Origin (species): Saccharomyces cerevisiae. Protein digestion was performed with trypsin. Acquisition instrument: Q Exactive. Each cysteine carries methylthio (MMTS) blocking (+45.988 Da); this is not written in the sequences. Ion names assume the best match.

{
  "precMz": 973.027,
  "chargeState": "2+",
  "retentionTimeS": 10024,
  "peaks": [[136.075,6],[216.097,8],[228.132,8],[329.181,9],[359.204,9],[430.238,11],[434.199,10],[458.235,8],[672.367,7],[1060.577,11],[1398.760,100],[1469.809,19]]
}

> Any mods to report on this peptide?
Negative.

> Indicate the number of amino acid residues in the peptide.
17 residues.

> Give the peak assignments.
  216.097 int. NT
  228.132 b2
  329.181 b3
  359.204 y3
  430.238 y4
  434.199 int. NTFA
  458.235 b4-18
  672.367 y6
  1060.577 y9
  1398.760 y12
  1469.809 y13

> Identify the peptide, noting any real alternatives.
INTFAPLQFIQELAPSR - 99%

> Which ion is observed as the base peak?
Ion y12 is the peak at m/z 1398.760: the last 12 residues (PLQFIQELAPSR), charge 1+.

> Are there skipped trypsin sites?
None were missed.